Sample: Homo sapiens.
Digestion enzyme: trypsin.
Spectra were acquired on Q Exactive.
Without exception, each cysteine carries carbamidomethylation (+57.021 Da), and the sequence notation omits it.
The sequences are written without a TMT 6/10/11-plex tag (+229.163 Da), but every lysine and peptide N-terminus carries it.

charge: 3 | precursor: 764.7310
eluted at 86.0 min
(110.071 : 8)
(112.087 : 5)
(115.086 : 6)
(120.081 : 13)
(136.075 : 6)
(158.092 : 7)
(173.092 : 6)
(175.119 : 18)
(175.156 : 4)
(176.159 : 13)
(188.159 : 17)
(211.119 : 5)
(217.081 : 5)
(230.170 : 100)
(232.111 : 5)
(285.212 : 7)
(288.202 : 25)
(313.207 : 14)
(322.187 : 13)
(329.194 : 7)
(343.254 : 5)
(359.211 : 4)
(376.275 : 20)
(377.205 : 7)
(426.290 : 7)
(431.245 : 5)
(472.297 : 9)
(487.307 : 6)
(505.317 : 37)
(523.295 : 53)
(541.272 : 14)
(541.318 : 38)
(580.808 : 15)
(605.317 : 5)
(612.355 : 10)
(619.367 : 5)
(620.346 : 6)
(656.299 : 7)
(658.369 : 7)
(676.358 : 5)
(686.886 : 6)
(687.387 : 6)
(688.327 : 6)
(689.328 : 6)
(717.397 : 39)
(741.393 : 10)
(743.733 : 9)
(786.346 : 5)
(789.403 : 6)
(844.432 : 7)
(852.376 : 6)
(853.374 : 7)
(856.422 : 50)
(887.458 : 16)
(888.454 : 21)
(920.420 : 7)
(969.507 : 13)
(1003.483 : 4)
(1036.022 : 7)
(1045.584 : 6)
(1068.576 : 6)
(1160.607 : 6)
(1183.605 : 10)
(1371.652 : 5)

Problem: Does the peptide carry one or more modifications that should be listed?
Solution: Yes. Modification list: oxidation on M1 and deamidation on N9.

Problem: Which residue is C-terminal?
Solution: K, that is, lysine.

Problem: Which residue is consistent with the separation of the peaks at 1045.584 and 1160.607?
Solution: They sit 115.023 apart, and that matches asparagine (N) with deamidation (residue mass 115.027).

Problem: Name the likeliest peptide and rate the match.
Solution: M(+15.99)LDAEDIVN(+0.98)TARPDEK (0.99)

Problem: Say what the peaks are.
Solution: 112.087 (imm. R-NH3), 230.170 (tag ion), 329.194 (internal TAR), 376.275 (y_1), 377.205 (b_1), 426.290 (b_2-CH4SO), 487.307 (y_2-H2O), 505.317 (y_2), 523.295 (y_7++), 541.318 (b_3-CH4SO), 580.808 (y_8++), 605.317 (b_3), 612.355 (b_4-CH4SO), 620.346 (y_3), 676.358 (b_4), 686.886 (y_10++), 687.387 (y_10++ isotope), 717.397 (y_4), 741.393 (b_5-CH4SO), 844.432 (y_13++), 856.422 (b_6-CH4SO), 920.420 (b_6), 969.507 (b_7-CH4SO), 1045.584 (y_7), 1068.576 (b_8-CH4SO), 1160.607 (y_8), 1183.605 (b_9-CH4SO)

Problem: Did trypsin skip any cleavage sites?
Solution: Zero.

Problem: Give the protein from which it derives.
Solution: Alpha-actinin-4 (ACTN4, O43707), residues 240 to 255.

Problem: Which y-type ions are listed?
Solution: y1, y2, y3, y4, y7, y8, y10 and y13.